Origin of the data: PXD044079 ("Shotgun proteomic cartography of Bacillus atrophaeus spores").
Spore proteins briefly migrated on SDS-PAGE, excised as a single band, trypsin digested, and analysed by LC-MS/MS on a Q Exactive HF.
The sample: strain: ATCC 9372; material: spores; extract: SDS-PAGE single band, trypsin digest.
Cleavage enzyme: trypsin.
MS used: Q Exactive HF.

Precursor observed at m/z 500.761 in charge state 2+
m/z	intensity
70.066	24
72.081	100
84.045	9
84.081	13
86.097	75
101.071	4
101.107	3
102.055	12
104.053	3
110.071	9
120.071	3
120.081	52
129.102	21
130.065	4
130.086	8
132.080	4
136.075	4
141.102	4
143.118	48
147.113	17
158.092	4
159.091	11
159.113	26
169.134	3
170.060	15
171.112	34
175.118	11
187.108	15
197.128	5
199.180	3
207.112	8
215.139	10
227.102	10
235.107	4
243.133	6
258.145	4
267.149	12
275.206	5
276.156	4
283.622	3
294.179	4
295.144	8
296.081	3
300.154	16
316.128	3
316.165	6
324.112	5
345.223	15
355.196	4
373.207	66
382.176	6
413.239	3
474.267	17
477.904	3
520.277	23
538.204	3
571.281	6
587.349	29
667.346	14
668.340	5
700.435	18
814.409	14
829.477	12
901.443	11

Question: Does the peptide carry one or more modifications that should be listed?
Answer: No.

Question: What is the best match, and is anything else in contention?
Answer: VSFFFPEK
Confidence: very strong, 99%

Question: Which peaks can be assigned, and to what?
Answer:
ion	m/z
immonium P	70.066
immonium V	72.081
immonium E-H2O	84.045
immonium K-NH3	84.081
immonium K	101.107
immonium E	102.055
immonium F	120.081
y1-H2O	129.102
y1-NH3	130.086
y1	147.113
a2	159.113
b2	187.108
int SF-CO	207.112
int PE	227.102
int SF	235.107
y2-H2O	258.145
int FF-CO	267.149
y2	276.156
int FF	295.144
b3-H2O	316.165
y3-H2O	355.196
y3	373.207
int SFF	382.176
y4	520.277
y5	667.346
y6	814.409
y7	901.443

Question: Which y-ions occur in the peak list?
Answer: y1, y2, y3, y4, y5, y6 and y7.

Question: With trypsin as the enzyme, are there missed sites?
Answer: It has none.

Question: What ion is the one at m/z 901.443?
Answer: m/z 901.443 represents y7, namely the last 7 residues (SFFFPEK), charge 1+.

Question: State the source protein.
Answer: Ferredoxin--NADP reductase (BATR1942_20295, A0ABN3ZGN2), residues 46 to 53.